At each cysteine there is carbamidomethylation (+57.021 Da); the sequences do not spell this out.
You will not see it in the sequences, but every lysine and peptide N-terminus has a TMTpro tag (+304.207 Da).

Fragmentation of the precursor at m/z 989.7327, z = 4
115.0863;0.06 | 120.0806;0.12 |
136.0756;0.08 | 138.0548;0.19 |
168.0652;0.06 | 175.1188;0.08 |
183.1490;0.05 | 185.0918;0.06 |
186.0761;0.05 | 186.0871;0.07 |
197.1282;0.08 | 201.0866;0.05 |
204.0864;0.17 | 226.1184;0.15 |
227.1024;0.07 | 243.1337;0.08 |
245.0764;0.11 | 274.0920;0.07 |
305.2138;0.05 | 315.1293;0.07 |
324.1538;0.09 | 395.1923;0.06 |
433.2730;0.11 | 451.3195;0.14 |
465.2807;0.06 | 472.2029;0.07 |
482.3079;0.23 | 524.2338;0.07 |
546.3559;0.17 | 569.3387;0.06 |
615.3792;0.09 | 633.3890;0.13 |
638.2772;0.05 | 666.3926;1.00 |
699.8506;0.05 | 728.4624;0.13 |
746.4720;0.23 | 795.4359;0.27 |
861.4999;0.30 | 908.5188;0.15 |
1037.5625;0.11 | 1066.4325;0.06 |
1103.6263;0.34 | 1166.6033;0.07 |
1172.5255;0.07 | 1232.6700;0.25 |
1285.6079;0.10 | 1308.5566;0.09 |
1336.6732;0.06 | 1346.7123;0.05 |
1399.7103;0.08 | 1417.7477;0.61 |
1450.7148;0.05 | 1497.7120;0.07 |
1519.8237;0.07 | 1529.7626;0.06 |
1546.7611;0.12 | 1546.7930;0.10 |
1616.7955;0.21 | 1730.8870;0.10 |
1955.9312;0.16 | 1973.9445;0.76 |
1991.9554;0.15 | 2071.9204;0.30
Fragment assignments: 175.1188 is y_1, 185.0918 is int. PS, 186.0871 is int. NA, 201.0866 is int. AE, 226.1184 is int. PQ, 227.1024 is int. PE, 243.1337 is int. EL, 245.0764 is int. DE, 305.2138 is cleaved tag, 315.1293 is int. ENA, 324.1538 is int. PPE, 395.1923 is int. PPEA, 433.2730 is b_1, 465.2807 is y_4-NH3, 482.3079 is y_4, 524.2338 is int. PPEAE, 546.3559 is b_2, 569.3387 is y_5, 615.3792 is b_3-H2O, 633.3890 is b_3, 638.2772 is int. PPEAEN, 666.3926 is y_6, 728.4624 is b_4-H2O, 746.4720 is b_4, 795.4359 is y_7, 861.4999 is b_5, 908.5188 is y_8, 1037.5625 is y_9, 1103.6263 is b_7, 1166.6033 is y_10, 1232.6700 is b_8, 1336.6732 is y_12-H3PO4, 1346.7123 is b_9, 1417.7477 is b_10, 1450.7148 is y_13-H3PO4, 1529.7626 is b_11-NH3, 1546.7930 is b_11, 1973.9445 is y_18-H3PO4, 2071.9204 is y_18
Top candidate: QISIDELENAELPQPPEAENS(ph)TEELEPSPPLR
Chance of being right: 60%
Lower-ranked matches: QISIDELENAELPQPPEAENST(ph)EELEPSPPLR (35%)
Localization is not certain.

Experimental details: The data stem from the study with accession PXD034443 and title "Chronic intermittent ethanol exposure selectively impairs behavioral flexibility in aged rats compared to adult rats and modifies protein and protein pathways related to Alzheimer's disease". Organism: Rattus norvegicus. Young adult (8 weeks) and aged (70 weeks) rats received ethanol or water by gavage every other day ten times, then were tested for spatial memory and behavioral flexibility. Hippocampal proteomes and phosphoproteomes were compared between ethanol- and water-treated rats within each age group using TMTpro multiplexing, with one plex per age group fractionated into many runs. Recorded for this sample: material: hippocampus; time: young adult (8 weeks old at start); extract: phosphopeptide enrichment; tmt mix: ethanol gavage and water gavage rats; fraction: 10. Proteins were digested with trypsin. The experiment used Q Exactive HF as its mass spectrometer.